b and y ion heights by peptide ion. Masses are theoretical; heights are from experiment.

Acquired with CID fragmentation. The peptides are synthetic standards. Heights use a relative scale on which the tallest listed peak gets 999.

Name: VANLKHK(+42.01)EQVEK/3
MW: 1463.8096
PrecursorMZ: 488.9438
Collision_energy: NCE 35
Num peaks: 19
147.113 10 y1
171.113 60 b2
276.155 10 y2
285.156 30 b3
401.719 40 y6++
417.253 30 b7++
470.248 60 y7++
481.775 30 b8++
503.282 20 y4
534.296 100 y8++
545.804 10 b9++
590.838 120 y9++
595.338 30 b10++
632.325 30 y5
647.859 999 y10++
659.859 130 b11++
683.378 320 y11++
802.430 30 y6
939.489 20 y7

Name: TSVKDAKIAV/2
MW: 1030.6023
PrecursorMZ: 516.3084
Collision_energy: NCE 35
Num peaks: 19
189.087 197 b2
251.173 66 y5++
288.155 26 b3
302.207 79 y3
365.708 39 b7++
372.734 171 y7++
416.250 92 b4
422.269 473 y8++
430.302 105 y4
457.769 999 b9++
465.785 237 y9++
501.340 315 y5
531.277 171 b5
602.314 158 b6
616.366 197 y6
730.409 276 b7
744.461 250 y7
843.493 473 b8
914.531 92 b9

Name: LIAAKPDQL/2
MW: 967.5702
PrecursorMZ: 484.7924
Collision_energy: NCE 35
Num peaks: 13
227.175 350 b2
298.213 60 b3
369.250 50 b4
419.245 90 b8++
428.250 30 y8++
472.240 70 y4
497.345 30 b5
600.335 60 y5
671.372 110 y6
709.424 20 b7
742.409 999 y7
837.483 50 b8
855.493 20 y8

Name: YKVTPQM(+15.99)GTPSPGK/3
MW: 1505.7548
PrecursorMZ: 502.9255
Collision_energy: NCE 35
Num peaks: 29
204.134 15 y2
243.140 76 y5++
292.166 303 b2
293.663 45 y6++
301.187 197 y3
359.200 272 b6++
388.219 45 y4
391.234 106 b3
395.692 106 y8++
432.718 409 b7++
459.721 61 y9++
461.229 106 b8++
485.272 999 y5
492.282 545 b4
508.247 469 y10++
511.752 197 b9++
558.771 272 y11++
586.320 76 y6
589.334 45 b5
603.795 197 b11++
608.306 257 y12++
643.341 318 y7
652.321 30 b12++
672.353 106 y13++
680.832 45 b13++
717.393 106 b6
790.376 166 y8
864.428 15 b7
1022.498 15 b9

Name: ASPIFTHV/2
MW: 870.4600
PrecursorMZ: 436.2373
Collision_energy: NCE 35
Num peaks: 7
159.076 20 b2
356.193 10 y3
357.203 999 y6++
369.213 10 b4
377.698 10 b7++
503.261 20 y4
713.398 80 y6

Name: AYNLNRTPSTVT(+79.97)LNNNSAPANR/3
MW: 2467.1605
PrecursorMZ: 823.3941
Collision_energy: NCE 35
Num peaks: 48
289.162 30 y2
349.151 50 b3
360.199 30 y3
365.186 20 y7++
422.207 20 y8++
457.252 999 y4
462.235 30 b4
465.743 10 b8++
479.228 70 y9++
509.259 20 b9++
528.289 230 y5
535.771 20 y10++
559.783 60 b10++
576.278 30 b5
609.317 90 b11++
615.321 240 y6
626.278 20 y11++
675.812 50 y12++
699.824 70 b12++
726.336 60 y13++
729.364 280 y7
732.379 140 b6
756.366 300 b13++
769.852 110 y14++
813.388 130 b14++
833.426 210 b7
843.407 190 y8
868.902 100 y16++
870.409 80 b15++
927.431 140 b16++
930.479 30 b8
946.952 70 y17++
957.450 699 y9
970.947 70 b17++
1003.974 30 y18++
1006.465 290 b18++
1017.511 40 b9
1054.992 10 b19++
1060.516 60 y19++
1070.534 50 y10
1090.510 50 b20++
1117.537 40 y20++
1118.559 110 b10
1147.532 40 b21++
1217.627 170 b11
1251.548 60 y11
1350.616 20 y12
1511.725 30 b13

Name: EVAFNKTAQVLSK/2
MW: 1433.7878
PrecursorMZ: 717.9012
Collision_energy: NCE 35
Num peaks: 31
229.118 40 b2
234.145 200 y2
300.155 70 b3
347.229 250 y3
431.227 20 b8++
437.771 10 y8++
446.297 140 y4
447.224 60 b4
494.793 90 y9++
495.256 20 b9++
544.790 80 b10++
561.267 70 b5
568.327 470 y10++
574.356 110 y5
601.332 20 b11++
603.846 999 y11++
644.848 60 b12++
645.393 320 y6
653.380 360 y12++
689.362 80 b6
746.441 739 y7
790.409 120 b7
861.446 90 b8
874.536 330 y8
988.579 549 y9
989.505 280 b9
1088.573 140 b10
1135.647 210 y10
1201.658 230 b11
1206.684 130 y11
1288.690 80 b12